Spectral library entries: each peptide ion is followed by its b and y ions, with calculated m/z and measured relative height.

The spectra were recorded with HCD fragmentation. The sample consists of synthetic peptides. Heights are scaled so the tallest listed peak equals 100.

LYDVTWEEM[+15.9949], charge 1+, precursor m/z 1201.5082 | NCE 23
166.05 : 2.6 (y1)
295.10 : 17.3 (y2)
392.18 : 8.1 (b3)
424.14 : 11.8 (y3)
491.25 : 6.4 (b4)
592.30 : 20.6 (b5)
610.22 : 100.0 (y4)
711.27 : 73.2 (y5)
778.38 : 54.4 (b6)
810.33 : 13.8 (y6)
907.42 : 73.4 (b7)
925.36 : 16.6 (y7)
1036.46 : 61.3 (b8)
1088.42 : 1.8 (y8)

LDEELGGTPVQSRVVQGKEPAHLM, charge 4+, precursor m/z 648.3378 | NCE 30
150.06 : 4.9 (y1)
229.12 : 90.2 (b2)
263.14 : 21.7 (y2)
349.17 : 39.2 (y6^2)
358.16 : 39.8 (b3)
400.20 : 8.6 (y3)
413.22 : 2.2 (y7^2)
441.73 : 3.8 (y8^2)
471.24 : 3.5 (y4)
487.20 : 55.8 (b4)
505.76 : 2.5 (y9^2)
527.28 : 3.0 (y14^3)
568.29 : 24.9 (y5)
592.66 : 100.0 (y16^3)
600.29 : 10.0 (b5)
626.34 : 16.8 (y17^3)
645.35 : 14.6 (y18^3)
664.35 : 61.2 (y19^3)
682.88 : 2.1 (y12^2)
697.33 : 7.3 (y6)
702.05 : 22.6 (y20^3)
707.37 : 1.4 (b20^3)
726.39 : 11.5 (y13^2)
745.06 : 1.9 (y21^3)
776.74 : 2.9 (b22^3)
788.08 : 2.1 (y22^3)
790.42 : 17.2 (y14^2)
790.92 : 12.7 (b15^2)
825.43 : 2.0 (y7)
826.42 : 2.2 (y23^3)
839.96 : 7.6 (y15^2)
882.45 : 7.9 (y8)
883.46 : 4.2 (b17^2)
888.48 : 78.5 (y16^2)
939.01 : 4.1 (y17^2)
967.52 : 9.7 (y18^2)
996.03 : 30.8 (y19^2)
1010.51 : 2.5 (y9)
1052.57 : 9.5 (y20^2)
1208.65 : 3.4 (y11)

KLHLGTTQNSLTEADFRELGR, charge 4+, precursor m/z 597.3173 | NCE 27
175.12 : 1.6 (y1)
242.19 : 0.6 (b2)
251.15 : 0.8 (b7^3)
325.70 : 0.6 (b6^2)
345.22 : 0.7 (y3)
376.23 : 1.6 (b7^2)
379.25 : 1.7 (b3)
389.22 : 15.8 (y6^2)
440.26 : 5.4 (b8^2)
482.25 : 4.4 (y8^2)
492.33 : 2.3 (b4)
497.28 : 3.6 (b9^2)
540.79 : 5.7 (b10^2)
546.78 : 5.1 (y9^2)
549.35 : 0.5 (b5)
579.62 : 1.0 (y15^3)
586.30 : 0.6 (b16^3)
597.30 : 100.0 (y10^2)
650.40 : 1.2 (b6)
653.84 : 13.9 (y11^2)
697.36 : 14.5 (y12^2)
715.69 : 1.1 (y19^3)
751.45 : 2.0 (b7)
754.38 : 16.9 (y13^2)
805.41 : 1.9 (b15^2)
818.41 : 2.1 (y14^2)
879.50 : 2.1 (b8)
1080.58 : 0.6 (b10)

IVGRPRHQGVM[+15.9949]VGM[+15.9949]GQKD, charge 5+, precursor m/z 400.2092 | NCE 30
134.04 : 26.7 (y1)
213.16 : 4.9 (b2)
224.11 : 3.2 (y4^2)
262.14 : 48.3 (y2)
297.63 : 5.5 (y5^2)
326.14 : 5.0 (y6^2)
334.53 : 27.9 (b9^3)
367.55 : 51.2 (b10^3)
408.75 : 5.1 (b7^2)
416.56 : 64.0 (b11^3)
447.22 : 41.2 (y4)
468.59 : 5.5 (b13^3)
472.78 : 6.9 (b8^2)
501.29 : 78.3 (b9^2)
550.83 : 100.0 (b10^2)
594.26 : 26.1 (y5)
624.34 : 42.1 (b11^2)
651.28 : 12.2 (y6)
702.39 : 5.3 (b13^2)

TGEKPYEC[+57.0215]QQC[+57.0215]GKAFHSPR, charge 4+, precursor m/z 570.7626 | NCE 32
159.08 : 36.9 (b2)
175.12 : 11.3 (y1)
248.63 : 9.7 (y4^2)
272.17 : 16.9 (y2)
288.12 : 15.9 (b3)
359.20 : 39.5 (y3)
403.19 : 16.6 (b7^2)
416.21 : 12.0 (b4)
439.22 : 7.3 (y11^3)
450.25 : 23.0 (y8^2)
483.21 : 16.1 (b8^2)
492.56 : 26.3 (y12^3)
496.26 : 36.1 (y4)
513.27 : 7.0 (b5)
530.26 : 100.0 (y9^2)
547.23 : 10.4 (b9^2)
594.29 : 46.9 (y10^2)
622.28 : 68.0 (y15^3)
641.28 : 20.1 (b16^3)
643.33 : 31.7 (y5)
658.32 : 26.4 (y11^2)
664.98 : 31.4 (y16^3)
676.33 : 29.9 (b6)
702.64 : 22.5 (b18^3)
707.99 : 13.8 (y17^3)
714.37 : 29.3 (y6)
727.00 : 62.8 (y18^3)
738.34 : 56.7 (y12^2)
802.86 : 23.2 (y13^2)
805.37 : 44.3 (b7)
819.36 : 20.0 (b14^2)
884.39 : 10.2 (y14^2)
932.91 : 50.9 (y15^2)
965.40 : 19.0 (b8)
1093.46 : 10.7 (b9)

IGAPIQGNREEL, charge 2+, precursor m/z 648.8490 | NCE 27
132.10 : 16.7 (y1)
171.11 : 44.1 (b2)
242.15 : 17.2 (b3)
339.20 : 18.0 (b4)
452.29 : 13.6 (b5)
528.28 : 100.0 (y9^2)
546.29 : 16.5 (y4)
563.80 : 92.5 (y10^2)
583.30 : 44.0 (b11^2)
592.31 : 44.0 (y11^2)
717.35 : 46.7 (y6)
845.41 : 61.3 (y7)
958.50 : 18.2 (y8)
1055.55 : 44.0 (y9)
1183.61 : 22.0 (y11)

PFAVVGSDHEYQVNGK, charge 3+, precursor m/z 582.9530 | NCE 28
147.11 : 7.6 (y1)
204.13 : 7.2 (y2)
245.13 : 37.5 (b2)
316.17 : 20.6 (b3)
318.18 : 13.6 (y3)
415.23 : 8.4 (b4)
417.25 : 4.5 (y4)
455.72 : 3.3 (b9^2)
487.74 : 7.0 (y8^2)
514.30 : 3.0 (b5)
520.25 : 6.6 (b10^2)
588.77 : 4.1 (y10^2)
617.28 : 26.6 (y11^2)
665.81 : 5.6 (b12^2)
666.81 : 43.0 (y12^2)
708.37 : 10.3 (y6)
715.34 : 4.2 (b13^2)
716.35 : 27.6 (y13^2)
751.87 : 100.0 (y14^2)
773.38 : 4.5 (b8)
825.40 : 49.5 (y15^2)
1233.55 : 4.9 (y11)

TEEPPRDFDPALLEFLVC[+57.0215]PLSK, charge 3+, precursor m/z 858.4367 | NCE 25
147.11 : 8.3 (y1)
231.10 : 9.8 (b2)
234.14 : 14.6 (y2)
347.23 : 2.2 (y3)
352.19 : 0.7 (y6^2)
360.14 : 9.3 (b3)
408.74 : 1.1 (y7^2)
444.28 : 57.4 (y4)
482.27 : 4.9 (y8^2)
544.24 : 1.4 (b9^2)
546.79 : 2.3 (y9^2)
592.76 : 6.7 (b10^2)
603.33 : 4.3 (y10^2)
604.31 : 78.6 (y5)
628.28 : 46.3 (b11^2)
659.88 : 1.1 (y11^2)
684.83 : 93.2 (b12^2)
703.38 : 100.0 (y6)
710.35 : 2.0 (b6)
741.37 : 62.1 (b13^2)
743.92 : 5.6 (y13^2)
805.89 : 88.2 (b14^2)
816.46 : 59.5 (y7)
825.37 : 1.1 (b7)
879.42 : 54.1 (b15^2)
935.96 : 31.2 (b16^2)
963.53 : 77.2 (y8)
972.44 : 2.3 (b8)
985.50 : 12.1 (b17^2)
1010.53 : 2.2 (y17^2)
1065.51 : 5.9 (b18^2)
1087.47 : 25.3 (b9)
1092.58 : 58.7 (y9)
1107.58 : 6.7 (y19^2)
1170.58 : 1.1 (b20^2)
1172.11 : 3.0 (y20^2)
1205.66 : 22.2 (y10)
1214.10 : 1.1 (b21^2)
1255.56 : 27.9 (b11)
1318.74 : 3.2 (y11)
1368.64 : 28.2 (b12)
1481.73 : 7.9 (b13)
1486.83 : 1.2 (y13)
1610.77 : 4.6 (b14)
1757.84 : 0.7 (b15)
1870.92 : 0.9 (b16)
1969.99 : 1.4 (b17)

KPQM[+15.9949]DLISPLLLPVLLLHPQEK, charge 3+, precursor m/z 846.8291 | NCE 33
147.11 : 5.0 (y1)
226.15 : 3.1 (b2)
276.16 : 2.9 (y2)
465.24 : 4.4 (b8^2)
489.29 : 6.0 (y8^2)
501.27 : 33.1 (y4)
513.77 : 29.3 (b9^2)
570.31 : 17.3 (b10^2)
587.35 : 33.3 (y10^2)
626.85 : 9.1 (b11^2)
638.33 : 17.3 (y5)
643.90 : 5.1 (y11^2)
683.39 : 4.1 (b12^2)
729.36 : 6.0 (b6)
751.41 : 13.0 (y6)
842.44 : 12.5 (b7)
864.49 : 18.2 (y7)
929.48 : 27.0 (b8)
977.58 : 17.5 (y8)
1076.65 : 8.4 (y9)
1139.61 : 38.9 (b10)
1173.70 : 100.0 (y10)
1252.70 : 20.2 (b11)
1286.78 : 12.4 (y11)
1365.78 : 19.9 (b12)
1399.87 : 3.6 (y12)

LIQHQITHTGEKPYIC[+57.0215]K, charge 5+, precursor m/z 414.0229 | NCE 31
147.11 : 49.3 (y1)
227.18 : 12.9 (b2)
307.14 : 100.0 (y2)
340.68 : 96.7 (y5^2)
411.54 : 12.3 (y10^3)
420.22 : 43.0 (b11^3)
420.23 : 43.0 (y3)
445.22 : 13.2 (y11^3)
469.24 : 9.2 (y7^2)
482.92 : 5.8 (y12^3)
497.75 : 28.9 (y8^2)
525.60 : 4.8 (y13^3)
548.28 : 56.3 (y9^2)
571.29 : 78.0 (y14^3)
583.29 : 48.1 (y4)
616.81 : 23.1 (y10^2)
667.33 : 17.0 (y11^2)
680.34 : 99.0 (y5)
723.87 : 11.8 (y12^2)
787.90 : 11.2 (y13^2)
808.44 : 9.2 (y6)
994.50 : 12.8 (y8)
1095.55 : 10.3 (y9)

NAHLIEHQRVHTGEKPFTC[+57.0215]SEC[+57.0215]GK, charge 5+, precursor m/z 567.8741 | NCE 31
147.11 : 28.0 (y1)
186.09 : 41.9 (b2)
204.13 : 33.8 (y2)
323.15 : 52.2 (b3)
364.16 : 57.1 (y3)
370.64 : 26.7 (y6^2)
408.21 : 8.2 (b7^2)
421.16 : 16.3 (y7^2)
436.23 : 25.2 (b4)
445.91 : 17.8 (b11^3)
493.21 : 23.3 (y4)
500.89 : 22.0 (y13^3)
543.22 : 62.2 (y9^2)
549.31 : 13.9 (b5)
550.29 : 29.3 (b9^2)
580.24 : 95.4 (y5)
584.31 : 15.9 (b15^3)
607.27 : 22.0 (y10^2)
665.68 : 14.8 (b17^3)
668.36 : 35.9 (b11^2)
674.32 : 84.3 (y17^3)
678.36 : 29.3 (b6)
700.30 : 47.9 (y12^2)
720.00 : 37.4 (y18^3)
740.27 : 100.0 (y6)
750.83 : 35.6 (y13^2)
763.02 : 35.6 (y19^3)
800.71 : 47.0 (y20^3)
838.41 : 29.7 (y21^3)
841.32 : 61.3 (y7)
988.39 : 14.8 (y8)
1085.44 : 45.8 (y9)